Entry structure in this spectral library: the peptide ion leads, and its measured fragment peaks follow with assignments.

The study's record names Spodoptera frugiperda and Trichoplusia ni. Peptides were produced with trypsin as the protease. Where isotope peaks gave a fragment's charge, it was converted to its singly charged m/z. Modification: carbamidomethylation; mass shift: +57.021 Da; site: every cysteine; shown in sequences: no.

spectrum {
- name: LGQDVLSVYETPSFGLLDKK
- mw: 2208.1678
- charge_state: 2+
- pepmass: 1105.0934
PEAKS
129.102 ... 8% = y1-H2O+
169.633 ... 5%
176.001 ... 7%
178.034 ... 5%
178.210 ... 21%
222.706 ... 7%
282.180 ... 7%
299.171 ... 10% = b3+
301.116 ... 27% = int GQD
302.344 ... 6%
328.188 ... 10% = int DVL
343.160 ... 7% = int QDV
346.142 ... 6%
414.200 ... 44% = b4+
419.140 ... 8%
468.247 ... 13%
485.274 ... 14% = a5+
503.316 ... 9% = y4+
513.271 ... 23% = b5+
582.293 ... 9%
659.310 ... 10%
673.424 ... 22% = y6+
730.382 ... 22%
764.037 ... 7%
1004.574 ... 100% = y9+
1234.666 ... 37% = y11+
1397.737 ... 78% = y12+
1398.763 ... 42%
1496.802 ... 48% = y13+
1583.825 ... 60% = y14+
1584.850 ... 50%
1696.929 ... 35% = y15+
}
Estimated confidence: high, 99%

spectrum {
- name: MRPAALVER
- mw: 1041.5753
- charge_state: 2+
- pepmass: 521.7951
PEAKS
120.080 ... 1%
144.081 ... 2%
149.045 ... 3%
167.056 ... 5%
168.056 ... 2%
169.053 ... 2%
175.119 ... 5% = y1+
223.063 ... 1%
239.094 ... 1%
244.166 ... 1%
271.122 ... 7% = b2-NH3+
283.050 ... 1%
288.149 ... 4% = b2+
294.179 ... 1% = y5++
299.061 ... 22%
301.059 ... 20%
344.978 ... 1%
345.977 ... 2%
346.974 ... 5%
359.028 ... 1%
361.026 ... 3%
416.038 ... 1%
417.034 ... 9%
422.719 ... 2%
640.361 ... 2% = b6+
739.424 ... 2% = b7+
755.441 ... 20% = y7+
840.481 ... 1% = a8+
868.470 ... 4% = b8+
882.408 ... 6%
886.482 ... 1%
899.434 ... 5%
1042.586 ... 100% = prec+
}
Estimated confidence: high, 98%

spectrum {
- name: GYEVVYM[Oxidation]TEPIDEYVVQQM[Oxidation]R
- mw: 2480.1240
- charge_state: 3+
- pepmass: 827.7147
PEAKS
136.076 ... 16% = imm Y
175.119 ... 2% = y1+
183.149 ... 3%
185.165 ... 14%
193.097 ... 7% = a2+
198.306 ... 2%
205.411 ... 2%
213.160 ... 22%
221.092 ... 8% = b2+
233.129 ... 3%
256.166 ... 15%
261.124 ... 2%
267.206 ... 7%
270.182 ... 6%
311.106 ... 3%
312.231 ... 2%
324.232 ... 2%
327.239 ... 2%
341.255 ... 11%
346.619 ... 2%
350.136 ... 10% = b3+
355.233 ... 6%
369.250 ... 25%
390.167 ... 8%
440.327 ... 6%
449.203 ... 7% = b4+
450.212 ... 8% = y3+
461.200 ... 6%
468.323 ... 3%
514.269 ... 3% = y4-CH4SO+
541.192 ... 2% = int YM[Oxidation]TE
548.275 ... 2% = b5+
578.269 ... 10% = y4+
593.786 ... 3%
613.347 ... 12%
614.334 ... 2%
632.982 ... 2%
677.342 ... 18% = y5+
712.415 ... 4%
776.411 ... 6% = y6+
797.406 ... 3%
875.476 ... 3% = y7-CH4SO+
926.439 ... 3%
939.468 ... 3% = y7+
941.391 ... 6% = b8-H2O+
1040.443 ... 4%
1089.517 ... 2%
1090.508 ... 3%
1119.557 ... 3%
1120.547 ... 2%
1183.532 ... 6% = y9+
1186.562 ... 100%
1329.667 ... 3%
1342.655 ... 13%
1393.662 ... 3% = y11+
}
Estimated confidence: high, 99%